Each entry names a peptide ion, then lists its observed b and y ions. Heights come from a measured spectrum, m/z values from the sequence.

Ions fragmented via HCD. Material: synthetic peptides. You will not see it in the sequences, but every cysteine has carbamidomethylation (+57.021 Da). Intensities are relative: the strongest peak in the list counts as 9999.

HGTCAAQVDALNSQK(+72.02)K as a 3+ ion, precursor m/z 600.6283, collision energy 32
147.113:4162 [y1]
195.088:3779 [b2]
228.587:93 [b4 2+]
296.135:495 [b3]
338.685:186 [y5 2+]
347.229:4201 [y2]
363.653:118 [b7 2+]
395.227:1991 [y6 2+]
475.287:690 [y3]
537.793:334 [y9 2+]
562.320:5703 [y4]
601.822:925 [y10 2+]
676.362:9999 [y5]
727.328:1003 [b14 2+]
789.446:3166 [y6]
860.484:3686 [y7]
975.511:7846 [y8]
1074.579:3235 [y9]
1202.638:527 [y10]

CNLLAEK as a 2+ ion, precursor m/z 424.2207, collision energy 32
147.113:8134 [y1]
275.081:6508 [b2]
276.155:3571 [y2]
347.193:9999 [y3]
388.165:4318 [b3]
460.277:6938 [y4]
501.249:852 [b4]
572.286:293 [b5]
573.361:6684 [y5]
687.404:2636 [y6]
701.329:52 [b6]

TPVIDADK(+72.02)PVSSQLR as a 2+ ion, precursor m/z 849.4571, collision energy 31
175.119:3401 [y1]
199.108:3066 [b2]
288.203:854 [y2]
298.176:7236 [b3]
393.727:292 [y7 2+]
411.260:1744 [b4]
416.262:322 [y3]
503.294:1019 [y4]
505.264:591 [b9 2+]
526.287:2026 [b5]
551.299:396 [y9 2+]
590.326:3462 [y5]
689.394:542 [y6]
712.351:1525 [b7]
750.407:95 [y13 2+]
786.447:9999 [y7]
798.933:511 [y14 2+]
912.467:1174 [b8]
986.563:1301 [y8]
1101.590:1300 [y9]
1108.589:292 [b10]
1172.627:3530 [y10]
1195.620:76 [b11]
1287.654:4206 [y11]
1400.738:3820 [y12]
1410.711:224 [b13]
1499.806:299 [y13]

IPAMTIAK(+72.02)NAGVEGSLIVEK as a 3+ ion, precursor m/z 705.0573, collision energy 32
147.113:3486 [y1]
211.144:1361 [b2]
276.155:3628 [y2]
282.181:810 [b3]
301.200:594 [y5 2+]
375.224:6108 [y3]
413.222:1317 [b4]
449.757:1556 [b8 2+]
487.282:654 [y9 2+]
488.308:3581 [y4]
506.778:6249 [b9 2+]
514.269:2583 [b5]
542.297:9574 [b10 2+]
601.392:1529 [y5]
620.342:685 [b12 2+]
627.353:3230 [b6]
684.863:412 [b13 2+]
688.424:2118 [y6]
698.391:3586 [b7]
745.445:8261 [y7]
869.974:383 [b17 2+]
874.488:9999 [y8]
898.507:1935 [b8]
919.508:399 [b18 2+]
973.556:3437 [y9]
1012.550:2330 [b9]
1030.578:5502 [y10]
1083.587:845 [b10]
1101.615:251 [y11]
1140.608:2710 [b11]
1215.658:979 [y12]
1239.677:164 [b12]
1625.857:520 [b16]

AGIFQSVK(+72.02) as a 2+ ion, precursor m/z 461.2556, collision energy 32
129.066:294 [b2]
219.134:9999 [y1]
242.150:1979 [b3]
267.150:7 [y4 2+]
318.202:2059 [y2]
389.218:567 [b4]
405.234:1147 [y3]
517.277:228 [b5]
533.293:279 [y4]
604.309:232 [b6]
680.361:205 [y5]
703.377:338 [b7]
850.467:11 [y7]

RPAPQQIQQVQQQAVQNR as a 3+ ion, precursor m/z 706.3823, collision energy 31
175.119:8368 [y1]
254.161:7299 [b2]
289.162:4780 [y2]
325.198:6865 [b3]
339.688:754 [b6 2+]
396.230:2237 [b7 2+]
417.220:9999 [y3]
422.251:980 [b4]
460.259:2429 [b8 2+]
516.289:6410 [y4]
524.288:5107 [b9 2+]
550.310:5053 [b5]
587.326:9931 [y5]
637.852:512 [b11 2+]
678.368:8012 [b6]
715.385:8022 [y6]
791.452:2279 [b7]
843.443:5229 [y7]
919.511:3325 [b8]
971.502:6215 [y8]
1047.569:4006 [b9]
1070.570:3032 [y9]
1146.638:1451 [b10]
1198.629:637 [y10]
1274.696:676 [b11]
1326.687:440 [y11]

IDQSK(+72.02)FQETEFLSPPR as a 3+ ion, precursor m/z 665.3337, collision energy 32
175.119:2636 [y1]
185.116:2494 [y3 2+]
229.118:3479 [b2]
357.177:1272 [b3]
369.224:4648 [y3]
396.200:328 [b6 2+]
444.209:247 [b4]
456.257:9999 [y4]
460.230:218 [b7 2+]
524.751:402 [b8 2+]
538.275:36 [y9 2+]
569.341:5590 [y5]
575.275:618 [b9 2+]
602.304:39 [y10 2+]
644.325:1891 [b5]
716.409:4101 [y6]
791.393:632 [b6]
845.452:1844 [y7]
919.452:58 [b7]
946.499:1628 [y8]
1048.495:312 [b8]
1075.542:388 [y9]
1149.542:74 [b9]
1203.600:345 [y10]
1278.585:145 [b10]
1350.669:44 [y11]
1425.653:147 [b11]

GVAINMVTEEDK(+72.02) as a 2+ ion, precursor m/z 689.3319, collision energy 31
157.097:6850 [b2]
219.134:197 [y1]
228.134:9999 [b3]
341.218:625 [b4]
455.261:163 [b5]
463.203:803 [y3]
519.226:27 [y8 2+]
586.302:233 [b6]
592.246:981 [y4]
693.294:4340 [y5]
792.362:4025 [y6]
923.403:2092 [y7]
1037.446:6884 [y8]
1150.530:1629 [y9]
1221.567:2339 [y10]

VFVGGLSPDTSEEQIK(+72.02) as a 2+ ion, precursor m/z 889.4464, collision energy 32
247.144:9999 [b2]
346.213:902 [b3]
403.234:421 [b4]
460.255:915 [b5]
559.764:1327 [y9 2+]
573.340:603 [b6]
589.319:501 [y4]
603.280:693 [y10 2+]
660.372:471 [b7]
688.333:21 [y12 2+]
716.844:31 [y13 2+]
718.362:756 [y5]
757.424:74 [b8]
766.378:203 [y14 2+]
805.394:1086 [y6]
872.451:886 [b9]
906.441:1426 [y7]
973.499:15 [b10]
1021.468:764 [y8]
1118.521:8940 [y9]
1189.573:61 [b12]
1205.553:5639 [y10]
1318.616:628 [b13]
1318.637:628 [y11]
1375.659:871 [y12]
1432.680:2746 [y13]
1531.749:970 [y14]

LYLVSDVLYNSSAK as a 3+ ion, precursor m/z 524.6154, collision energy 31
147.113:6767 [y1]
218.150:2320 [y2]
277.155:6201 [b2]
305.182:1202 [y3]
335.164:1006 [y6 2+]
390.239:3015 [b3]
391.706:1263 [y7 2+]
392.214:2600 [y4]
489.307:1454 [b4]
506.257:9843 [y5]
576.339:61 [b5]
648.346:135 [y12 2+]
669.320:9999 [y6]
691.366:1781 [b6]
782.404:5024 [y7]
790.435:1413 [b7]
881.473:150 [y8]
903.519:186 [b8]
996.500:281 [y9]
1083.532:1152 [y10]
1182.600:377 [y11]

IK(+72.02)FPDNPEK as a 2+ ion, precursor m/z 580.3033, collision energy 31
147.113:3913 [y1]
244.129:498 [y4 2+]
276.155:643 [y2]
314.207:6908 [b2]
337.181:168 [b5 2+]
373.208:2357 [y3]
423.703:36 [y7 2+]
461.276:1440 [b3]
487.251:3867 [y4]
507.251:281 [b8 2+]
523.761:256 [y8 2+]
602.278:188 [y5]
673.356:83 [b5]
699.331:8110 [y6]
787.398:308 [b6]
846.399:9999 [y7]
1046.515:1506 [y8]

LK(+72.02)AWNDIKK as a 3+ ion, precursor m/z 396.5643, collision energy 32
147.113:9999 [y1]
194.650:3479 [y3 2+]
252.163:1120 [y4 2+]
275.208:6171 [y2]
286.166:1980 [b4 2+]
314.207:5615 [b2]
385.245:4855 [b3]
388.292:3122 [y3]
402.224:2051 [y6 2+]
437.743:5717 [y7 2+]
503.319:3012 [y4]
521.290:467 [b8 2+]
537.801:4187 [y8 2+]
571.324:3134 [b4]
617.362:6762 [y5]
685.367:433 [b5]
800.394:395 [b6]
803.441:3840 [y6]
874.478:1543 [y7]

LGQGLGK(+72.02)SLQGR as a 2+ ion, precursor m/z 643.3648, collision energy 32
171.113:2256 [b2]
175.119:1472 [y1]
232.140:2322 [y2]
299.171:1756 [b3]
356.193:2033 [b4]
360.199:2069 [y3]
363.711:21 [b7 2+]
380.719:81 [y6 2+]
409.230:103 [y7 2+]
465.772:205 [y8 2+]
469.277:284 [b5]
473.283:1319 [y4]
494.283:142 [y9 2+]
526.298:93 [b6]
527.798:75 [b10 2+]
556.309:272 [b11 2+]
558.312:583 [y10 2+]
560.315:4526 [y5]
586.823:395 [y11 2+]
726.414:66 [b7]
760.431:1535 [y6]
813.446:25 [b8]
817.453:9999 [y7]
930.537:2062 [y8]
987.558:5903 [y9]
1054.589:55 [b10]
1111.611:48 [b11]
1115.617:214 [y10]
1172.638:659 [y11]

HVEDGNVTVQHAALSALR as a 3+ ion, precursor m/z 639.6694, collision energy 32
119.071:88 [b2 2+]
175.119:2854 [y1]
237.135:9999 [b2]
269.616:46 [b5 2+]
288.203:237 [y2]
326.638:283 [b6 2+]
359.240:388 [y3]
366.177:498 [b3]
376.172:575 [b7 2+]
419.748:2964 [y8 2+]
426.696:1659 [b8 2+]
446.272:2163 [y4]
476.230:738 [b9 2+]
481.204:734 [b4]
483.778:325 [y9 2+]
533.312:904 [y10 2+]
538.226:357 [b5]
559.356:1976 [y5]
583.836:1277 [y11 2+]
608.789:2292 [b11 2+]
630.393:6288 [y6]
633.370:524 [y12 2+]
644.307:1110 [b12 2+]
652.269:3130 [b6]
679.826:807 [b13 2+]
690.391:209 [y13 2+]
701.430:8803 [y7]
718.902:1406 [y14 2+]
736.368:157 [b14 2+]
751.337:2863 [b7]
776.416:618 [y15 2+]
779.884:266 [b15 2+]
815.403:211 [b16 2+]
838.489:8354 [y8]
840.937:3891 [y16 2+]
852.385:2802 [b8]
890.471:1754 [y17 2+]
951.453:1626 [b9]
966.548:5517 [y9]
1065.616:2208 [y10]
1079.512:2761 [b10]
1166.664:1787 [y11]
1216.571:157 [b11]
1265.732:330 [y12]
1551.824:69 [y15]